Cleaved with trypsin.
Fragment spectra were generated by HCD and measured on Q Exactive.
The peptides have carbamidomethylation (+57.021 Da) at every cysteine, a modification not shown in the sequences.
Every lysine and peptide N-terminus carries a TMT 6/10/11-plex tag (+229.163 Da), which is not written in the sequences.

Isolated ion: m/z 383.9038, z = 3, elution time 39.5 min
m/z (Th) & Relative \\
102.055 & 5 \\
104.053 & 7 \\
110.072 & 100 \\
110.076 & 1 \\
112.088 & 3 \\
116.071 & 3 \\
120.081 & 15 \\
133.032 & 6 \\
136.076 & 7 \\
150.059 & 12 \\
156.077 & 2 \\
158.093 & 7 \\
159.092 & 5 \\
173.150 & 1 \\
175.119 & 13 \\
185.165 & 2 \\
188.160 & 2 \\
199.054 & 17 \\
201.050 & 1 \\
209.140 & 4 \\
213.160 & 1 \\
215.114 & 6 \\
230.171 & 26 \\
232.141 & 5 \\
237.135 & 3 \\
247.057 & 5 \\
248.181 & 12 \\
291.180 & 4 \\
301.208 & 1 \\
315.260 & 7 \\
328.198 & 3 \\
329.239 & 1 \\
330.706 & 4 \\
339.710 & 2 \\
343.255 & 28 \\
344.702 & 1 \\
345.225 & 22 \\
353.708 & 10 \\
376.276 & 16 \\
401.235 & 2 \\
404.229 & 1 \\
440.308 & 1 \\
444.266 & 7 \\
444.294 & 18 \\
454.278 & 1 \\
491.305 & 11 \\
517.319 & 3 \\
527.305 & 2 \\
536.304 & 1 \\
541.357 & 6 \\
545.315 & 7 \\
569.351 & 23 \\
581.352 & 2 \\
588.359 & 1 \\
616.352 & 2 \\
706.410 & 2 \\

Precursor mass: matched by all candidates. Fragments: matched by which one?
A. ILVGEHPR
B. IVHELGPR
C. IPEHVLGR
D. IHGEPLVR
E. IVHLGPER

Answer C: IPEHVLGR.

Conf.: high
Annotated peaks: y1 (175.119); y2 (232.141); y3 (345.225); y4 (444.294); y5 (581.352); y5^2 (291.180); y7^2 (404.229); b1 (343.255); b2 (440.308); b3 (569.351); b4 (706.410); b4^2 (353.708); y1-17 (158.093); y2-17 (215.114); y3-17 (328.198); b4-18^2 (344.702); a1 (315.260); a3 (541.357); int(VL-28) (185.165); int(HV-28) (209.140); int(VL) (213.160); int(HV) (237.135); E immonium (102.055); H immonium (110.072); R-17 immonium (112.088); intact tag (230.171)